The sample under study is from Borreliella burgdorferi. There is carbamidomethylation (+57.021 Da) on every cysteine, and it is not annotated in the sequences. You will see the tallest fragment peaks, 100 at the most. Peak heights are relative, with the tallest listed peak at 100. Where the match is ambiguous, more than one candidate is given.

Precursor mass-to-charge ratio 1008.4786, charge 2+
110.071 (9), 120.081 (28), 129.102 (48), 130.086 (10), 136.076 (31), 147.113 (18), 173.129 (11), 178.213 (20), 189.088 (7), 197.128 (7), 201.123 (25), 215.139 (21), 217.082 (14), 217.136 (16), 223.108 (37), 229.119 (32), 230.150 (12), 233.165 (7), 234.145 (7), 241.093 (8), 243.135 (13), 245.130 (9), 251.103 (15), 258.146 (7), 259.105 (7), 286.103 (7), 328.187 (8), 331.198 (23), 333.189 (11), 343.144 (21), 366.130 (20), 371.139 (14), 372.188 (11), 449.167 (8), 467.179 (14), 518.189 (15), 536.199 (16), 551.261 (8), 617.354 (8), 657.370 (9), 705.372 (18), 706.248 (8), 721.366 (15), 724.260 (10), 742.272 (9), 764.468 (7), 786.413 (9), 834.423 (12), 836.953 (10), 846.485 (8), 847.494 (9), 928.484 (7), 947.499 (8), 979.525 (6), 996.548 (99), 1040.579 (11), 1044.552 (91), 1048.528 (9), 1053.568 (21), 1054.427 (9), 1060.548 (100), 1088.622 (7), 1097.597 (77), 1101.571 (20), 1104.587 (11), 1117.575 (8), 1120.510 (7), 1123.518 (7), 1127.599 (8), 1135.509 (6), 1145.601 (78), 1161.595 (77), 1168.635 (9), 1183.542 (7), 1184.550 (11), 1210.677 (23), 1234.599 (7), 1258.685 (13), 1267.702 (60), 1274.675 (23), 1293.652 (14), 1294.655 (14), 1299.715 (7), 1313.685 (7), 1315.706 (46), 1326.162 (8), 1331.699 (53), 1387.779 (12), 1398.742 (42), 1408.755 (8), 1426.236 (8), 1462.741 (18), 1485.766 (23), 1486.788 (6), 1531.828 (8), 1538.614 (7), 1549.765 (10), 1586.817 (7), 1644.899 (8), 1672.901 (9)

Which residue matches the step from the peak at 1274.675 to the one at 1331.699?
With a residue mass of 57.021, glycine (G) matches the gap of 57.024.

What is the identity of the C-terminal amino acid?
That is arginine (R).

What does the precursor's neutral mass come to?
Mass (neutral) 2014.943 Da, computed as (m/z − 1.00728) × 2.

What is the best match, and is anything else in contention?
- SYDTSMGITPLEGLAM[+15.9949]GTR - 95%
- SYDTSM[+15.9949]GITPLEGLAMGTR - 5%
Too few site-determining ions to place the modification firmly.

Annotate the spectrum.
[(1060.548, "y10"), (996.548, "y10-64"), (1161.595, "y11"), (1097.597, "y11-64"), (1267.702, "y13-64"), (1331.699, "y13"), (1398.742, "y14-64"), (223.108, "a2"), (136.076, "immonium Y"), (1210.677, "y12-64"), (1485.766, "y15-64"), (1274.675, "y12"), (366.130, "b3"), (1462.741, "y14"), (536.199, "b5-18"), (721.366, "y7"), (251.103, "b2"), (467.179, "b4"), (333.189, "y3"), (1549.765, "y15"), (724.260, "b7-18"), (742.272, "b7"), (786.413, "y8-64"), (657.370, "y7-64"), (449.167, "b4-18"), (551.261, "y5"), (1586.817, "y16-64"), (1313.685, "y13-18"), (1486.788, "y15-64 isotope")]

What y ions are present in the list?
y3, y5, y7, y10, y11, y12, y13, y14 and y15.